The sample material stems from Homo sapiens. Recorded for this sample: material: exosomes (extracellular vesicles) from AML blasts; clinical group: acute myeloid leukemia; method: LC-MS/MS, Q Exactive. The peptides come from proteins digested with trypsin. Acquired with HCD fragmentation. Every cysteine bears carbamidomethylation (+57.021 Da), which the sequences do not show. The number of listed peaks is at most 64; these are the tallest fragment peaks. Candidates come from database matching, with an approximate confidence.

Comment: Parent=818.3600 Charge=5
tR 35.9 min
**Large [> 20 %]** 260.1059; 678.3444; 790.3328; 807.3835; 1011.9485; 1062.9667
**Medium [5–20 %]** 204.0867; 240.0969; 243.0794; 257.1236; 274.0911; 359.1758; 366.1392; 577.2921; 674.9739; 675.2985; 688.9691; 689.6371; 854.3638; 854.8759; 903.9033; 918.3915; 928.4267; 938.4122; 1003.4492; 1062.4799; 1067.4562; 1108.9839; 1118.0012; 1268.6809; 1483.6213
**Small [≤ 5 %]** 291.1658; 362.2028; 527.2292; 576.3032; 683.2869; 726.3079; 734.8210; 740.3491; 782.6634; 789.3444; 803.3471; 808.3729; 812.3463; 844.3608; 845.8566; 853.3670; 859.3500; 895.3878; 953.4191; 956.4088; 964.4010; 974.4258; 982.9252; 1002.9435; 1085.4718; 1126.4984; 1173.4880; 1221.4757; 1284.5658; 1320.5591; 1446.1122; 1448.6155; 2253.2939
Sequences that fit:
1. MQVDQEEPHVEEQQQQTPAENKAESEEMETSQAGSK at M+1: 0.60
2. MQVDQEEPHVEEQQQ(+0.98)QTPAENKAESEEMETSQAGSK: 0.15
3. MQVDQEEPHVEEQQQQ(+0.98)TPAENKAESEEMETSQAGSK: 0.10
Protein match: Heat shock 70 kDa protein 4 (HSPA4, P34932); Species: Homo sapiens; Precursor neutral mass: 4086.764 Da (M+1 peak)
Matched peaks under the best match: 243.08 (b(2)-NH3) | 257.12 (internal-QQ) | 260.11 (b(2)) | 291.17 (y(3)) | 359.18 (b(3)) | 362.20 (y(4)) | 577.29 (y(6)) | 674.97 (y(19)+++) | 678.34 (y(7)) | 726.31 (b(12)++) | 790.33 (b(13)++) | 807.38 (y(8)) | 845.86 (b(14)-NH3++) | 854.36 (b(14)++) | 854.88 (y(16)-NH3++) | 918.39 (b(15)++) | 938.41 (y(9)) | 1002.94 (y(19)-H2O++) | 1003.45 (y(19)-NH3++) | 1011.95 (y(19)++) | 1062.48 (y(20)++) | 1067.46 (y(10)) | 1118.00 (y(21)-NH3++) | 1126.50 (y(21)++) | 1483.62 (y(14))